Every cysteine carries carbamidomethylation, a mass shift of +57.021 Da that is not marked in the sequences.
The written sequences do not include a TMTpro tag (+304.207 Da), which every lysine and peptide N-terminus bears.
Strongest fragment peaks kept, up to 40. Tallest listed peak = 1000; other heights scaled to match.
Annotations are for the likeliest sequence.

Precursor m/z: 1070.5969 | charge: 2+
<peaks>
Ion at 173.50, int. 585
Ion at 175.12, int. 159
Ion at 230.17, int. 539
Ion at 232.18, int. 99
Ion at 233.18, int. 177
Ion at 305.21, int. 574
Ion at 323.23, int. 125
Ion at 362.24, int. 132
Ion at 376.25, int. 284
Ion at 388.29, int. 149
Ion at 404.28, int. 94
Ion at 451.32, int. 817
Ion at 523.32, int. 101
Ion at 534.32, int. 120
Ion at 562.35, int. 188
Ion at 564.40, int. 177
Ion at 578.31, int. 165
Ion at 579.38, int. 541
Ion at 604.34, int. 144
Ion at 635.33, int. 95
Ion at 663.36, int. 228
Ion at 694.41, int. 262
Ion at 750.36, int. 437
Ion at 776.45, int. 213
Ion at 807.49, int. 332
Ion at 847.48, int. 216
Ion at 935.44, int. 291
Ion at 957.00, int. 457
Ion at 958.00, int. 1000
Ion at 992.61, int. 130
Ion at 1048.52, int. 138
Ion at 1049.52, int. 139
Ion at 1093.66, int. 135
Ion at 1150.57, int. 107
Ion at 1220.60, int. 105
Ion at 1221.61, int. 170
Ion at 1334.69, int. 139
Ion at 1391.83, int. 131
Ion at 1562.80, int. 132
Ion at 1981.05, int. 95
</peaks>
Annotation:
ion	m/z
cleaved tag	305.21
b1+	362.24
y1+	451.32
y2-NH3+	562.35
b3+	578.31
y2+	579.38
b4+	635.33
y3+	694.41
b5+	750.36
y4+	807.49
b7+	935.44
b8+	1048.52
b8+ 13C	1049.52
b10+	1220.60
Possible peptides:
1. GSEGDGQITAILDQK 90%
Modified residues: only the fixed ones; Calculated mass: 2139.1669 Da; Intensity explained: 42%; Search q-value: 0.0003; Protein: Protein RUFY3 (Rufy3, Q5FVJ0); Order not shown by the fragments: S2-E3, G6-Q7, T9-A10

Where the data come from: The sample material stems from Rattus norvegicus. Experimental condition: material: whole brain. Protein cleavage by trypsin. Fragmentation: HCD; instrument: Orbitrap Fusion.